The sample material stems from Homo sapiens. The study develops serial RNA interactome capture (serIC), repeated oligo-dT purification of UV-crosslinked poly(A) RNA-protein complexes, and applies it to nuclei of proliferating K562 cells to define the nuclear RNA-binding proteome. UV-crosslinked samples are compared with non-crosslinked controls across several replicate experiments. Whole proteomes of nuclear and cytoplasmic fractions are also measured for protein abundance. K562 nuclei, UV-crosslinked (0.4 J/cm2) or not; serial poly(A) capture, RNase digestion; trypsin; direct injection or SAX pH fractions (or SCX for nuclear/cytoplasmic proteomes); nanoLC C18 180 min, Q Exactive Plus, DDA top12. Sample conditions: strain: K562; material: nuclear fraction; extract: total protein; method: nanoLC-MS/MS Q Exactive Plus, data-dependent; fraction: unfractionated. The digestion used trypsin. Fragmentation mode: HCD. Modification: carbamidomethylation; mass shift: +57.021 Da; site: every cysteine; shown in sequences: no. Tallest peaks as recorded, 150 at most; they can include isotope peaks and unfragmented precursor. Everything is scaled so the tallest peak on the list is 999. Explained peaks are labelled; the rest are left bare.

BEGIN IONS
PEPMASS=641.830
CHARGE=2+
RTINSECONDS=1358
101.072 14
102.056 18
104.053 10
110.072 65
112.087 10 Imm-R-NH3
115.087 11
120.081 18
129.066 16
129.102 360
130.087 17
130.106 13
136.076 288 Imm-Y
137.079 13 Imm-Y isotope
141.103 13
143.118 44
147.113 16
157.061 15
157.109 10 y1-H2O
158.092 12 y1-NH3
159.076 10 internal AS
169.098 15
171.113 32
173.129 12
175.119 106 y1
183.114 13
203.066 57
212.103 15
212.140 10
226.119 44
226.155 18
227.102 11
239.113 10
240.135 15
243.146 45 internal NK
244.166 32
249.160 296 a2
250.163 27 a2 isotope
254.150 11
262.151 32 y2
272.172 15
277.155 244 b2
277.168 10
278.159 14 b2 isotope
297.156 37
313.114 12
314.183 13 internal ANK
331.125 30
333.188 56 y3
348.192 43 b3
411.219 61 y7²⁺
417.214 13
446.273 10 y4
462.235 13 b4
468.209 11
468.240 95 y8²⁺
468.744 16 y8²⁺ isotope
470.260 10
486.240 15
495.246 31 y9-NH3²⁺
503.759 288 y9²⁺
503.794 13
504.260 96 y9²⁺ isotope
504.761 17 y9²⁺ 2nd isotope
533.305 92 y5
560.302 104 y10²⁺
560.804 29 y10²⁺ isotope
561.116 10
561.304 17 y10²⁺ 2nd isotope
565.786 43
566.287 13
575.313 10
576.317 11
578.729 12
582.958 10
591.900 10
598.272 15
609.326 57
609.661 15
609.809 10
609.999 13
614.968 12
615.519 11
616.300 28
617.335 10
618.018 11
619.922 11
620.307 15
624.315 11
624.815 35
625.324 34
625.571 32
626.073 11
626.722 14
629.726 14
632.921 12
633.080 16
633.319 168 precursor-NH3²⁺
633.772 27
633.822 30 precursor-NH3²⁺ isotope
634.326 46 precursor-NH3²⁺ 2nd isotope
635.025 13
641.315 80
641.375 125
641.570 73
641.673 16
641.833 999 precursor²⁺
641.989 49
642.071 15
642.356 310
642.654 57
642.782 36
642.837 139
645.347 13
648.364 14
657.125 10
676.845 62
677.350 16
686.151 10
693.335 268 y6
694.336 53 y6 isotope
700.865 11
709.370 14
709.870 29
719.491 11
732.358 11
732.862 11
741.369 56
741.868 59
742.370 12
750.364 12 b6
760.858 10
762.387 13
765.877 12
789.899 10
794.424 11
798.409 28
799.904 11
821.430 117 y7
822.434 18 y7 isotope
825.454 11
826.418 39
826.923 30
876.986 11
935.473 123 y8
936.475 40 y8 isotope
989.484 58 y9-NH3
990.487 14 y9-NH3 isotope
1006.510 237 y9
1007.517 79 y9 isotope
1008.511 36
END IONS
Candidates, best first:
1) YLANKCSIASR, near certain
Elemental formula: C54H91N17O17S | Theoretical neutral mass: 1281.6500 Da | Order not fixed by the main ion series: none